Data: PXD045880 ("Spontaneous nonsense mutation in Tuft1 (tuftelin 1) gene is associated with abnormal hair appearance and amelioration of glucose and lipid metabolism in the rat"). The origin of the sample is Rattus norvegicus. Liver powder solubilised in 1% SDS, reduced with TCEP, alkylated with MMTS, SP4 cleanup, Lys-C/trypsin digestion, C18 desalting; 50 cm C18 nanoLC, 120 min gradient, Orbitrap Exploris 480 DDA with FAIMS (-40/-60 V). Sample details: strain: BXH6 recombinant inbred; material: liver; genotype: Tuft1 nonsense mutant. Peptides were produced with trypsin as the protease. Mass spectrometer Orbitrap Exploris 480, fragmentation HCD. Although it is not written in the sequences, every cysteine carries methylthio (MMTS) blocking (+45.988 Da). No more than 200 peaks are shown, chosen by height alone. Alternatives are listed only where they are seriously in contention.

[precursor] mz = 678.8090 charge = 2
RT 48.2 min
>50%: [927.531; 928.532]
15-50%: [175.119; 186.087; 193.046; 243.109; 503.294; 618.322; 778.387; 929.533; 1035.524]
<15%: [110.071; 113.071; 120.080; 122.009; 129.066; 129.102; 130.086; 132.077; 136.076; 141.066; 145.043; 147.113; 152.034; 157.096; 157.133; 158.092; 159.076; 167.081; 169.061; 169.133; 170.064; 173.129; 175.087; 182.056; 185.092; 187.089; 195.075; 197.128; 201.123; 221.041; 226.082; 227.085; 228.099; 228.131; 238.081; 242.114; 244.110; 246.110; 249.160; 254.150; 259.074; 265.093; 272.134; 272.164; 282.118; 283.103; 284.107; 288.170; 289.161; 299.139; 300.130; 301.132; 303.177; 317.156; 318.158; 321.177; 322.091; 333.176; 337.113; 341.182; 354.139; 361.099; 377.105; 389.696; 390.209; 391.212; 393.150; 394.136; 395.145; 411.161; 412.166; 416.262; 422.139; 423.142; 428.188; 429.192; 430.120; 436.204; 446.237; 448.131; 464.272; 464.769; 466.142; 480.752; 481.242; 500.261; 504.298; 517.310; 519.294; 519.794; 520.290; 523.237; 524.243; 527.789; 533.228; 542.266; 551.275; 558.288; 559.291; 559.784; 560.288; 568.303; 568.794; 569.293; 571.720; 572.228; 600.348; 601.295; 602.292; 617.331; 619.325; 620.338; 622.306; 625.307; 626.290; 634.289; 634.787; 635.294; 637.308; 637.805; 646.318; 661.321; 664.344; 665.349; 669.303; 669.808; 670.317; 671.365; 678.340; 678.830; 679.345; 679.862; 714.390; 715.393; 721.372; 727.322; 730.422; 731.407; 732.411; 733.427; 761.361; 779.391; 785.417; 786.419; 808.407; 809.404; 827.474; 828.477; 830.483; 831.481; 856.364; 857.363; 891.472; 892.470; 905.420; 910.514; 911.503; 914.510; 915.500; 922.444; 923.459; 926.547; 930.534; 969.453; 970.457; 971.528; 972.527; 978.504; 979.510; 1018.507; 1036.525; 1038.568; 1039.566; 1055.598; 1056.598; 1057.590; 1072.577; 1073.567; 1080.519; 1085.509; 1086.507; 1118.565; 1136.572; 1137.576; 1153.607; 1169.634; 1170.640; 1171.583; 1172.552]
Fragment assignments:
m/z 175.119: y1 +R
m/z 303.177: y2 +Q
m/z 416.262: y3 +L
m/z 517.310: y4 +T
m/z 664.344: y5 +M(+15.99)
m/z 778.387: y6 +N
m/z 389.696: y6 2+
m/z 891.472: y7 +L
m/z 446.237: y7 2+
m/z 978.504: y8 +S
m/z 1035.524: y9 +G
m/z 1136.572: y10 +T
m/z 568.794: y10 2+
m/z 221.041: b2 +AC
m/z 322.091: b3 +T
m/z 466.142: b5 +GS
m/z 158.092: y1-NH3
m/z 600.348: y5-CH4SO
m/z 714.390: y6-CH4SO
m/z 761.361: y6-NH3
m/z 827.474: y7-CH4SO
m/z 914.510: y8-CH4SO
m/z 480.752: y8-H2O 2+
m/z 481.242: y8-NH3 2+
m/z 971.528: y9-CH4SO
m/z 1018.507: y9-NH3
m/z 1072.577: y10-CH4SO
m/z 1118.565: y10-H2O
m/z 559.784: y10-H2O 2+
m/z 634.289: y11-H2O 2+
m/z 361.099: b4-H2O
m/z 448.131: b5-H2O
m/z 193.046: a2
m/z 228.099: internal TGS-H2O
m/z 246.110: internal TGS
m/z 560.288: y10-H2O 2+ 13C
m/z 569.293: y10 2+ 13C
m/z 665.349: y5 13C
m/z 715.393: y6-CH4SO 13C
m/z 779.391: y6 13C
m/z 828.477: y7-CH4SO 13C
m/z 892.470: y7 13C
m/z 972.527: y9-CH4SO 13C
m/z 979.510: y8 13C
m/z 1036.525: y9 13C
m/z 1137.576: y10 13C
Top hit: ACTGSLNM(+15.99)TLQR
Chance of being right: 0.99
Modified residues: oxidation on M8
Elemental formula: C52H93N17O19S3
Theoretical neutral mass: 1355.5996 Da
Precursor error: +2.9 ppm
Intensity explained: 26%
Cleavages seen: 10 of 11
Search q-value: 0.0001
Observed mass: 1355.603 Da
Residues whose order the peaks leave open: A1-C2
Looks chimeric with: GQNQPVLNITNR, 2+, precursor 677.37. Ions: b2 186.087, y2 289.161, b3 300.130, y3 390.209, b4 428.188, y4 503.294, y6 730.422, y8 926.547